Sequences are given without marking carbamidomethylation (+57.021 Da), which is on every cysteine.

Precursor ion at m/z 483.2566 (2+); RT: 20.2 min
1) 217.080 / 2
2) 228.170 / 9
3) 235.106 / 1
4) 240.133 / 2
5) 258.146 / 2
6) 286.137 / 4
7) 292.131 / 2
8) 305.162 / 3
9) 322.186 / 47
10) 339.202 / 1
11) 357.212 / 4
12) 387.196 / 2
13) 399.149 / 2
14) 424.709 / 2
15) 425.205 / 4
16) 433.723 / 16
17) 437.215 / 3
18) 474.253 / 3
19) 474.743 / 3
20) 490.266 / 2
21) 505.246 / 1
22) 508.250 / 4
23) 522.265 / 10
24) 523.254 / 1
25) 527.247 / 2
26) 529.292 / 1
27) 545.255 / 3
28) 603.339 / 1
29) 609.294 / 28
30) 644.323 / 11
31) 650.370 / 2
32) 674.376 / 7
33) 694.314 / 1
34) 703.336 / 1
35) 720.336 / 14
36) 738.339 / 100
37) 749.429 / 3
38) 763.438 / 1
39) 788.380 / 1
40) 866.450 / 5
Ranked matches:
- VKETADFR: 99%
Modifications: none
Elemental formula: C42H68N12O14
Theoretical neutral mass: 964.4978 Da
Mass error: +0.9 ppm
Backbone bonds with an ion: 6 of 7
Precursor neutral mass: 964.499 Da
What each peak is:
322.186,y2
437.215,y3
508.250,y4
609.294,y5
738.339,y6
866.450,y7
433.723,y7++
228.170,b2
357.212,b3
529.292,b5
644.323,b6
305.162,y2-NH3
720.336,y6-H2O
424.709,y7-H2O++
425.205,y7-NH3++
339.202,b3-H2O
387.196,b7-H2O++
474.253,precursor-H2O++
474.743,precursor-NH3++
240.133,internal-KE-H2O
258.146,internal-KE

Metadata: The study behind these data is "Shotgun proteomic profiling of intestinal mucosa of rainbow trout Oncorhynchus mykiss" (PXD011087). Sample: Oncorhynchus mykiss. Conditions of this sample: material: posterior intestinal mucosa; treatment: mock exposure (sterile tryptic soya broth); time: 3 days post exposure; extract: FASP tryptic digest. Proteolytic enzyme: trypsin. Tandem mass spectra were obtained on TripleTOF 5600.